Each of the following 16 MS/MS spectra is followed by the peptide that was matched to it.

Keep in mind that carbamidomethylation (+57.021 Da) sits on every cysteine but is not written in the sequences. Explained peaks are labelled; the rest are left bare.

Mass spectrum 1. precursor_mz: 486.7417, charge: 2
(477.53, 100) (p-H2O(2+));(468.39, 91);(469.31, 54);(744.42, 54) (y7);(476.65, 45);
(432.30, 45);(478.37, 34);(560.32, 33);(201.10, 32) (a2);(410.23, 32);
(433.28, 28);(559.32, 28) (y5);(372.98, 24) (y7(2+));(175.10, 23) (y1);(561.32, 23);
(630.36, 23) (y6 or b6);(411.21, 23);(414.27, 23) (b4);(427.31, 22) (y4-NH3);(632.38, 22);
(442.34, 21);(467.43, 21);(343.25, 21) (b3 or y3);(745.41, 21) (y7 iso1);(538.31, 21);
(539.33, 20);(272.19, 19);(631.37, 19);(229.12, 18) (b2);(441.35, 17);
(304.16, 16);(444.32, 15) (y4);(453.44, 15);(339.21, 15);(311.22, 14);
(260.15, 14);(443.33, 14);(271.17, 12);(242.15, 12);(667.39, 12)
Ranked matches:
#1 DINADTPAR [0.90]
Precursor mass error: +1.7 ppm | Order not fixed by the main ion series: D1-I2, N3-A4, T6-A8

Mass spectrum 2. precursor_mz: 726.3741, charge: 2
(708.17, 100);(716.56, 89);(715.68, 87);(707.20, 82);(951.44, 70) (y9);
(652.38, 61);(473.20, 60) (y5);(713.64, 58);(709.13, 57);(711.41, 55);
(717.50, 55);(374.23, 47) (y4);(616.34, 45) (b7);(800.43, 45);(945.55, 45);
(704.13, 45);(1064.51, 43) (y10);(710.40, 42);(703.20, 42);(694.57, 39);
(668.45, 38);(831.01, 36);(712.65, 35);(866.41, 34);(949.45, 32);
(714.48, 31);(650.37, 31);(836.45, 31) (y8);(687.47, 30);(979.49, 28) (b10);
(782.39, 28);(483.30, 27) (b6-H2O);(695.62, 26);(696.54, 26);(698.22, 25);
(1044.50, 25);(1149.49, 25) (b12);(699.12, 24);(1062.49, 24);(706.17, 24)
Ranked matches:
#1 TGSAALDLSYVAAGR [0.90]
Precursor mass error: -5.5 ppm | Order not fixed by the main ion series: T1-A5, L8-Y10, A13-R15

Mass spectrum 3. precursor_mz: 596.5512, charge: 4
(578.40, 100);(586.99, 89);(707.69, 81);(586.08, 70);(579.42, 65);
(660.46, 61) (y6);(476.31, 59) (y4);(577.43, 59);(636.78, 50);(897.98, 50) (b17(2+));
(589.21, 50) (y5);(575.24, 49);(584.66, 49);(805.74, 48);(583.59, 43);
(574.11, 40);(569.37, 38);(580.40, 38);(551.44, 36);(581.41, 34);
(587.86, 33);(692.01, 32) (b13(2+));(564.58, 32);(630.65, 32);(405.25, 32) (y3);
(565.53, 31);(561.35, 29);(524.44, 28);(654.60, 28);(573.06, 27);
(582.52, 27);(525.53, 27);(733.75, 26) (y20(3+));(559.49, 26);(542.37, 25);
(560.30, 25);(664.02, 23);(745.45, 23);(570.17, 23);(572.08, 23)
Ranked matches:
#1 IATVTNFPHGNDDIDIALAETR [0.90]
Precursor mass error: -2.5 ppm | Order not fixed by the main ion series: I1-A2, T3-D13, I14-I16, E20-R22

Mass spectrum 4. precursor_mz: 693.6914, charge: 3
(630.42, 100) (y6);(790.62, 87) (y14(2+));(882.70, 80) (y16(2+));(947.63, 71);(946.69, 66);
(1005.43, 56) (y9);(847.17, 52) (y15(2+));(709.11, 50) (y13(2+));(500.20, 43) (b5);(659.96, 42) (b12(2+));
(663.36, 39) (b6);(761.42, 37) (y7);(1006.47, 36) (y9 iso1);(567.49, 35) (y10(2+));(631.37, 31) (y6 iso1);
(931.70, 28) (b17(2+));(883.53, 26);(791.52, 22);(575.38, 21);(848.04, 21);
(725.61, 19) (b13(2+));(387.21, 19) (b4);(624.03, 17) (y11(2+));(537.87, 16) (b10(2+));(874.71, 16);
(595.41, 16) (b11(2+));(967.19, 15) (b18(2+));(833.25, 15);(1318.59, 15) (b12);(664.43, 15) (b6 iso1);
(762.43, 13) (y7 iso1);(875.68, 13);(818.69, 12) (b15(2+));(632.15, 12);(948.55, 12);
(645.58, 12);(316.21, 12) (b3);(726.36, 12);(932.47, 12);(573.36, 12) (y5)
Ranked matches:
#1 DAEALYGLLKDEMGEILAK [0.99]
Precursor mass error: -3.9 ppm | Order not fixed by the main ion series: D1-E3, G7-L8

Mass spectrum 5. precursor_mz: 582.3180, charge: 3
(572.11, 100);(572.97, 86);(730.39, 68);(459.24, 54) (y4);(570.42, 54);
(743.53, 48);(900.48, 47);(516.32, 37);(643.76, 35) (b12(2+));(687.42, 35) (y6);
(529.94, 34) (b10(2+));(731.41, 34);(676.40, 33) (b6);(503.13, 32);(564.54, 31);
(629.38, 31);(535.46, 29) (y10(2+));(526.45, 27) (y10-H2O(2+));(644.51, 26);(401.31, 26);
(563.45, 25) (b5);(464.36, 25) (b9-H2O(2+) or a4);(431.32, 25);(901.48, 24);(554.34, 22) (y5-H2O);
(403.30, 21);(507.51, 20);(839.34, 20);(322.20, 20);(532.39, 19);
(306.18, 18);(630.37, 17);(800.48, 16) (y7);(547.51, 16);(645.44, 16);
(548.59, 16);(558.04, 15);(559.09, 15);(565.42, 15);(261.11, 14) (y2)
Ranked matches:
#1 LQSYALPTALDIPTNK [0.90]
Precursor mass error: -4.9 ppm | Order not fixed by the main ion series: L1-A5, P7-A9, D11-I12, P13-T14, N15-K16

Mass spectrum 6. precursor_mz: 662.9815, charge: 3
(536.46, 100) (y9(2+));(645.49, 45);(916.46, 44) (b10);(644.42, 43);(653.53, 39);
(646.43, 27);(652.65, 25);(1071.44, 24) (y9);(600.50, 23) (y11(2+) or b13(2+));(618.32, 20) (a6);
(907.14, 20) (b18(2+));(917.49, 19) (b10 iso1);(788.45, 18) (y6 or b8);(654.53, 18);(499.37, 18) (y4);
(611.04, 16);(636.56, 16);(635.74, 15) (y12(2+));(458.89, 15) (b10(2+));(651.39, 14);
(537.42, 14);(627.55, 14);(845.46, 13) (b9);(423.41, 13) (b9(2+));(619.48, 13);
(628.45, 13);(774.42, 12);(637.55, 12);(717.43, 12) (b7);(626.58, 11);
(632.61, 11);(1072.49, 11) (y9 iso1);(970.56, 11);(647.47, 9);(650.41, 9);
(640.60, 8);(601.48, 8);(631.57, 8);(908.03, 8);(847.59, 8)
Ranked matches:
#1 VSQAM(ox)IAAGAPADCEPQVR [0.90]
Precursor mass error: -3.6 ppm | Order not fixed by the main ion series: V1-A7, A8-G9, P11-E15, P16-V18

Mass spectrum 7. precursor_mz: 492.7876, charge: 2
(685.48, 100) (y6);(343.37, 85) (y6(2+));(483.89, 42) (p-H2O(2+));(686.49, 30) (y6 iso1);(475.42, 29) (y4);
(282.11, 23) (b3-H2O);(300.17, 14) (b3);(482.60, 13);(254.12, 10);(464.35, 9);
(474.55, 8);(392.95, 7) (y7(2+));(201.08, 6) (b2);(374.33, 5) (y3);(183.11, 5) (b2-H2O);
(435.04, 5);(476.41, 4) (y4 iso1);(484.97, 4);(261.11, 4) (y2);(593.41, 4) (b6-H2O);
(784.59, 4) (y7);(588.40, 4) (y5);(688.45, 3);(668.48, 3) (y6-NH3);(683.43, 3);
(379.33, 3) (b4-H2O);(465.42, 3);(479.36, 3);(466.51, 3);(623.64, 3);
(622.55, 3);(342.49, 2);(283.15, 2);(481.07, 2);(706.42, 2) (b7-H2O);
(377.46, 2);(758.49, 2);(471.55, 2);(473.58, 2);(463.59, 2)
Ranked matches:
#1 EAVPITLNK [0.99]
Precursor mass error: -4.6 ppm | Order not fixed by the main ion series: E1-A2, N8-K9

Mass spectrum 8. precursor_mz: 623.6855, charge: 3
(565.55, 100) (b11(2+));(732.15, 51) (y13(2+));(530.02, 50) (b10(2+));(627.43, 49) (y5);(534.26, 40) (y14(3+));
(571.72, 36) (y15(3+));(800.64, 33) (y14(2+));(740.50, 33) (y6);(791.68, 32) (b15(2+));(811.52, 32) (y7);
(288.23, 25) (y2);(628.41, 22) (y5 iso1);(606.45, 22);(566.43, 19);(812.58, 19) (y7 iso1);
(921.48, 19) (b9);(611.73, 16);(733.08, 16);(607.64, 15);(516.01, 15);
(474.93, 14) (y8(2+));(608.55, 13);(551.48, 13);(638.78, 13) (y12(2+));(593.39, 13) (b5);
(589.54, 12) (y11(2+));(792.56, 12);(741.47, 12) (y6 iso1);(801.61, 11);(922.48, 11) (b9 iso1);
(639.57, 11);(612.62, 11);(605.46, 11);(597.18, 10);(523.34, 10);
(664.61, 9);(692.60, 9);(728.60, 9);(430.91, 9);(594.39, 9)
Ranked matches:
#1 GVIHWVSAAHALPIEIR [0.99]
Precursor mass error: -4.0 ppm | Order not fixed by the main ion series: G1-V2, S7-A9, P13-E15, I16-R17

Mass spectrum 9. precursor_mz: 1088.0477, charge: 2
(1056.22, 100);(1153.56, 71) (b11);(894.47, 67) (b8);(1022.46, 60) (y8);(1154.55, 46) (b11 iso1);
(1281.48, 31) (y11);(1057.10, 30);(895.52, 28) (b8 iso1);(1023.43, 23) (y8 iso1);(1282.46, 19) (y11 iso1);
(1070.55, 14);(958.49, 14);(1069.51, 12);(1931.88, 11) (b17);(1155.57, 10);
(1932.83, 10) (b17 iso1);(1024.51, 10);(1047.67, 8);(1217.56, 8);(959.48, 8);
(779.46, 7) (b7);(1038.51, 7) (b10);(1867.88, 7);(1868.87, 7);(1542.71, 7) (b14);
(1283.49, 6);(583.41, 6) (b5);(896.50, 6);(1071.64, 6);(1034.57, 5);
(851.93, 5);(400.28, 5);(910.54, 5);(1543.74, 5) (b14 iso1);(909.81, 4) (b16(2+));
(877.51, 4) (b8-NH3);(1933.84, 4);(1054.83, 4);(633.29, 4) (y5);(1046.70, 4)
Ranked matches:
#1 RLVITPVDGSDPYEEM(ox)IPK [0.90]
Precursor mass error: -5.5 ppm | Order not fixed by the main ion series: R1-T5, P6-V7, G9-S10, P12-E14, E15-M16, P18-K19

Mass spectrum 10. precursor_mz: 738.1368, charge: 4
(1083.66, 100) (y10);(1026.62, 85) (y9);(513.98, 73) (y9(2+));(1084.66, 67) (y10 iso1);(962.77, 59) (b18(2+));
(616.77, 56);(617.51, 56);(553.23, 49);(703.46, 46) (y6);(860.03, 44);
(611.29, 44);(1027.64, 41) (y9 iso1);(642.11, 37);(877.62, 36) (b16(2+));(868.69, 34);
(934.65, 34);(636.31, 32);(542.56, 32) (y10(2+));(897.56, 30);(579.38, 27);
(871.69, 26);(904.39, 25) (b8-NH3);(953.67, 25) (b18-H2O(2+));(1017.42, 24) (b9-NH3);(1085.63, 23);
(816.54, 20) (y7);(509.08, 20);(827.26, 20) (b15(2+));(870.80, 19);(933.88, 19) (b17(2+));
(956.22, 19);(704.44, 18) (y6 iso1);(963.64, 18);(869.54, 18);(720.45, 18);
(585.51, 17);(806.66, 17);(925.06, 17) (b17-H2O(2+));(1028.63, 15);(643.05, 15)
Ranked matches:
#1 QPCAHVDIISPSAFETIGPIISELINK [0.90]
Precursor mass error: -4.6 ppm | Order not fixed by the main ion series: Q1-E15, P19-I20, S22-K27

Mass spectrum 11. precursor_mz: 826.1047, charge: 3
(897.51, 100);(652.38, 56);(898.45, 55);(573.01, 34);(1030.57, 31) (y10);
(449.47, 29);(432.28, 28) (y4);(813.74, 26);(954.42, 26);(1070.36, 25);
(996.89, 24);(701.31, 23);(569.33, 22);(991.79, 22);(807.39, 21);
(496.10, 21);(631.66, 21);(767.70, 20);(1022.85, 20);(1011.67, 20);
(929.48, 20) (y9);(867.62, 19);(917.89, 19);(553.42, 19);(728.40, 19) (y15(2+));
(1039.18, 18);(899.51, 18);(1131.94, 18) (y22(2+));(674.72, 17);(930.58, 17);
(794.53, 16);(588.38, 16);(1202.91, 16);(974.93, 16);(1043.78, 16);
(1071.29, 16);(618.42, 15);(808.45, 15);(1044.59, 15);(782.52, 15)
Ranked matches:
#1 TLSPFAWFAALAGITNAQAIIDGK [0.90]
Precursor mass error: -9.7 ppm | Order not fixed by the main ion series: T1-L2, S3-A9, A10-I14, N16-I20, I21-K24

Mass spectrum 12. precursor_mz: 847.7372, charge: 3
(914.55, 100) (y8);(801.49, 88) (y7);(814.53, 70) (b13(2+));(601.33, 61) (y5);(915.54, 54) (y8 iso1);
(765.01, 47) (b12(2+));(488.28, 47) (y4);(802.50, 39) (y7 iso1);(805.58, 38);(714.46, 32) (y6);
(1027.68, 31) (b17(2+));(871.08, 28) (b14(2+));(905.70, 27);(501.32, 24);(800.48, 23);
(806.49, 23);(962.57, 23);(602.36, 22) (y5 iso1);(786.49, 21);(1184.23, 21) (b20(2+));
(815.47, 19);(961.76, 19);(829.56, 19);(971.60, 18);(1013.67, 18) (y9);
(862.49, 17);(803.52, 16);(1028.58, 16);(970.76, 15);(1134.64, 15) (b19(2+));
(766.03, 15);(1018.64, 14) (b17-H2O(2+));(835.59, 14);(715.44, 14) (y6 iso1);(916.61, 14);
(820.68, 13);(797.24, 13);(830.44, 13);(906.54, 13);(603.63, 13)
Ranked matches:
#1 CDNLQHWDTENDVLSLLDVVR [0.90]
Precursor mass error: -2.7 ppm | Order not fixed by the main ion series: C1-D12, D18-V19

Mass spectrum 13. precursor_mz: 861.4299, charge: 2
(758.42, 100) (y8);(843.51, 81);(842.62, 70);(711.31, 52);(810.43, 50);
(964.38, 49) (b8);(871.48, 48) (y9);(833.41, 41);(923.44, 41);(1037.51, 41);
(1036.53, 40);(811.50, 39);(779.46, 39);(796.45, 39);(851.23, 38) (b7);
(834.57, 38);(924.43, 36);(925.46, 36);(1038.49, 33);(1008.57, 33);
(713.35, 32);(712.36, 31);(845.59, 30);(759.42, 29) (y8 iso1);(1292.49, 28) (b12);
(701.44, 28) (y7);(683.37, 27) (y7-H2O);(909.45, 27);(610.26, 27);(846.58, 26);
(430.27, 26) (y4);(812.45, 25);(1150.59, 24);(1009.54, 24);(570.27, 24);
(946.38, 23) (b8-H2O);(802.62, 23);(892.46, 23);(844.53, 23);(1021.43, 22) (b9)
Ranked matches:
#1 DDYDQTLLGGLTSPVK [0.90]
Precursor mass error: -3.9 ppm | Order not fixed by the main ion series: D1-L7, G10-T12, S13-K16

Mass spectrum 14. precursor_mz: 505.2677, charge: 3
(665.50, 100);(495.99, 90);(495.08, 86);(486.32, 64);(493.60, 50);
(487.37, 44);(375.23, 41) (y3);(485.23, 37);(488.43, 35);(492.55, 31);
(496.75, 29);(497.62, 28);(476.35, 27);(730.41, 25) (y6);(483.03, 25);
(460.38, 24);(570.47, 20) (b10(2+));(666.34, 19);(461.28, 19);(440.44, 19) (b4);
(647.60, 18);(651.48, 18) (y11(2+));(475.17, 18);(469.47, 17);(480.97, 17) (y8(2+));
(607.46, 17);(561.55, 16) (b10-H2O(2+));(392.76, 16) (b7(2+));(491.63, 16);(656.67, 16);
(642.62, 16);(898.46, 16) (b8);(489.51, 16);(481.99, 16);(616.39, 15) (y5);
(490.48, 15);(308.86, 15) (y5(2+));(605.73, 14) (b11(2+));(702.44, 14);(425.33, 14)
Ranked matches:
#1 VLQVNTENLQAER [0.99]
Precursor mass error: -5.5 ppm | Order not fixed by the main ion series: V1-L2, Q3-V4, T6-E7, L9-Q10, E12-R13

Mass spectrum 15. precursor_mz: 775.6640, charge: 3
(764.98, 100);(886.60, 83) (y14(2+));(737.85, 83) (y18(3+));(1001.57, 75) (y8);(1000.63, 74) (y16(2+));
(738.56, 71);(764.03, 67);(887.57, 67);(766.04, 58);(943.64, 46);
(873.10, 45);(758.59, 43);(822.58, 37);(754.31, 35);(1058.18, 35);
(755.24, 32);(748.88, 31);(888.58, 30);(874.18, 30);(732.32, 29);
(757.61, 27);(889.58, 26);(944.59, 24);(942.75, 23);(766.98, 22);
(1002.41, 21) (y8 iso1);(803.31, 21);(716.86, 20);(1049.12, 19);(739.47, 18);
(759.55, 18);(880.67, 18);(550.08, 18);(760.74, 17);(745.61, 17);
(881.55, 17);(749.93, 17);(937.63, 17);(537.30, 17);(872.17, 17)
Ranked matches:
#1 NPNDIELYM(ox)FAQANSEHCR [0.90]
Precursor mass error: -10.7 ppm | Order not fixed by the main ion series: P2-N3, D4-I5, E6-A11, Q12-R19

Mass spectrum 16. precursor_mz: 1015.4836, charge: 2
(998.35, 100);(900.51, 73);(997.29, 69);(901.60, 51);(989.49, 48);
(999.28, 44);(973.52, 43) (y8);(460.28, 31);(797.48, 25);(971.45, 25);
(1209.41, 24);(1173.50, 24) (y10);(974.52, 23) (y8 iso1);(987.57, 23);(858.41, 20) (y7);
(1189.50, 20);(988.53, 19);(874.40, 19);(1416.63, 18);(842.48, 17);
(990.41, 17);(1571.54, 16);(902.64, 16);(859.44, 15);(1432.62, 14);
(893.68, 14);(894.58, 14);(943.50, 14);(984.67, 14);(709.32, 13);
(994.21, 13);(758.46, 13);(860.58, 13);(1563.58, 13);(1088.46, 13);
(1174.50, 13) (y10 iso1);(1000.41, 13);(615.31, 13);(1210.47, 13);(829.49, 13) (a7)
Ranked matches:
#1 LIQLMEETVDGDYQTFK [0.90]
Precursor mass error: -9.2 ppm | Order not fixed by the main ion series: L1-E7, T8-V9, G11-K17

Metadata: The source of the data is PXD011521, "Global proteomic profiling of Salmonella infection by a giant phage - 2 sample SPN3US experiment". Cells pelleted and boiled in SDS buffer; SDS-PAGE with six gel slices per lane; TCEP reduction, iodoacetamide alkylation, trypsin digestion; label-free HPLC-ESI-MS/MS on an LTQ Orbitrap Velos Pro. Protein cleavage by trypsin. Acquisition was done on LTQ Orbitrap Velos. Fragment tolerance: 0.5 m/z.